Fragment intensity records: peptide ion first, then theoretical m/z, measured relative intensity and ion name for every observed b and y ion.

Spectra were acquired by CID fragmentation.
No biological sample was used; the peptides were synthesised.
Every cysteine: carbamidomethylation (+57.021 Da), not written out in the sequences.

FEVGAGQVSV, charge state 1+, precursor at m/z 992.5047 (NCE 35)
376.187 3 b3
432.245 1 y4
489.267 2 y5
504.245 3 b5
560.304 4 y6
561.267 3 b6
617.325 22 y7
689.325 24 b7
716.394 33 y8
788.394 100 b8
875.426 37 b9

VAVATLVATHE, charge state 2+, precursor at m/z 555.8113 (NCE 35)
171.113 12 b2
270.181 25 b3
285.119 34 y2
341.218 22 b4
385.706 12 y7^2
386.167 62 y3
421.224 4 y8^2
442.266 22 b5
457.204 100 y4
470.759 16 y9^2
482.285 49 b10^2
506.277 13 y10^2
654.419 54 b7
669.357 45 y6
725.456 32 b8
770.404 63 y7
826.503 13 b9
841.441 53 y8
940.510 61 y9
963.562 72 b10
1011.547 4 y10

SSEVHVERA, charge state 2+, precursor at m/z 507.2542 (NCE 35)
175.071 1 b2
237.637 1 y4^2
246.156 6 y2
270.624 1 b5^2
304.114 7 b3
306.167 15 y5^2
355.701 15 y6^2
375.199 21 y3
384.680 3 b7^2
403.182 6 b4
420.222 11 y7^2
462.730 100 b8^2
463.738 48 y8^2
474.267 34 y4
540.241 13 b5
611.326 52 y5
639.310 11 b6
710.394 13 y6
768.352 5 b7
839.437 5 y7
924.453 2 b8

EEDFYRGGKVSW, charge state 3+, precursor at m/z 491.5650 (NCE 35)
205.097 2 y1
317.171 2 y6^2
395.222 30 y7^2
476.754 100 y8^2
550.288 23 y9^2
576.314 1 y5
607.801 23 y10^2
633.336 10 y6
634.799 5 b11^2

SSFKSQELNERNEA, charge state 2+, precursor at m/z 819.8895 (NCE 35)
322.140 3 b3
397.688 2 b7^2
450.235 5 b4
489.242 33 y4
537.267 12 b5
595.276 2 y10^2
618.284 20 y5
653.823 18 b11^2
659.323 46 y11^2
665.325 9 b6
710.844 19 b12^2
732.327 67 y6
775.366 100 b13^2
776.374 34 y13^2
794.368 23 b7
845.411 31 y7
907.452 10 b8
974.454 33 y8
1021.495 6 b9
1102.512 27 y9
1150.537 8 b10
1189.544 86 y10
1306.639 3 b11
1317.639 10 y11

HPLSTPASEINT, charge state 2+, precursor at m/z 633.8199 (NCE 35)
234.108 14 y2
235.119 9 b2
347.193 7 y3
348.203 4 b3
352.690 2 b7^2
435.235 2 b4
460.727 5 b9^2
476.235 11 y4
517.269 47 b10^2
536.283 23 b5
563.267 11 y5
574.291 100 b11^2
704.373 12 b7
731.357 21 y7
791.405 12 b8
832.405 5 y8
920.447 39 b9
1032.521 4 y10
1033.531 74 b10
1147.574 5 b11

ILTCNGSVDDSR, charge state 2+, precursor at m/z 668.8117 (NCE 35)
227.175 7 b2
262.151 21 y2
328.223 6 b3
377.178 7 y3
425.188 1 y8^2
488.254 4 b4
492.205 19 y4
505.204 6 y9^2
555.728 78 y10^2
591.273 10 y5
602.297 5 b5
612.270 11 y11^2
659.318 100 b6
678.305 9 y6
735.327 22 y7
746.350 1 b7
845.419 4 b8
849.370 27 y8
960.445 3 b9
1009.400 16 y9
1075.472 10 b10
1110.448 32 y10
1162.505 2 b11

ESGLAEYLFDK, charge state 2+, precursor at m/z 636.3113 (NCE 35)
217.082 2 b2
262.140 9 y2
274.103 2 b3
343.181 2 y5^2
387.187 5 b4
407.703 2 y6^2
409.208 33 y3
443.221 2 y7^2
458.225 5 b5
499.763 3 y8^2
522.292 35 y4
528.274 5 y9^2
571.790 8 y10^2
587.267 10 b6
685.356 75 y5
750.330 22 b7
814.398 69 y6
863.415 10 b8
885.435 100 y7
998.519 3 y8
1010.483 4 b9
1055.541 10 y9
1125.510 8 b10
1142.573 2 y10

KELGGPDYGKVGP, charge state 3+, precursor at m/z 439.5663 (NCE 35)
173.092 6 y2
229.142 2 y5^2
258.145 2 b2
272.160 8 y3
291.666 4 b6^2
310.674 45 y6^2
349.179 29 b7^2
368.187 2 y7^2
371.229 25 b3
400.255 19 y4
416.714 68 y8^2
428.250 16 b4
430.711 82 b8^2
445.224 2 y9^2
457.277 100 y5
459.222 6 b9^2
473.735 12 y10^2
485.272 31 b5
523.269 4 b10^2
530.277 12 y11^2
572.803 9 b11^2
594.798 6 y12^2
601.314 13 b12^2
620.340 35 y6
697.352 36 b7
735.367 9 y7

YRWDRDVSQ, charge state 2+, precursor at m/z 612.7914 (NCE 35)
234.108 5 y2
320.172 8 b2
389.193 6 b5^2
446.707 66 b6^2
496.241 10 b7^2
506.251 2 b3
531.260 14 y8^2
539.757 21 b8^2
604.305 100 y5
621.278 30 b4
719.332 4 y6
777.379 2 b5
892.406 1 b6
905.411 16 y7
1061.512 4 y8

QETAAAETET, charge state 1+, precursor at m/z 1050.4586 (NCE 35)
350.156 2 y3
430.193 1 b4
479.198 2 y4
501.230 6 b5
550.235 5 y5
572.267 9 b6
621.273 5 y6
692.310 3 y7
701.310 32 b7
793.357 12 y8
802.358 26 b8
922.400 2 y9
931.400 100 b9

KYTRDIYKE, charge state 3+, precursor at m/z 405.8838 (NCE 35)
146.586 1 b2^2
148.060 13 y1
275.161 8 b4^2
276.155 8 y2
276.655 3 y4^2
292.166 4 b2
332.674 9 b5^2
334.169 18 y5^2
389.216 10 b6^2
393.213 16 b3
439.219 4 y3
462.743 27 y7^2
470.748 23 b7^2
534.795 28 b8^2
544.275 100 y8^2
549.314 2 b4
552.303 11 y4
664.341 3 b5
667.330 2 y5
777.425 2 b6
940.489 5 b7

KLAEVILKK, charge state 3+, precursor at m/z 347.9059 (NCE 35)
147.113 15 y1
194.650 2 y3^2
242.186 8 b2
251.192 12 y4^2
275.208 5 y2
300.726 27 y5^2
313.223 5 b3
388.292 32 y3
400.766 18 y7^2
442.266 15 b4
448.302 8 b8^2
457.308 100 y8^2
501.376 12 y4
541.334 18 b5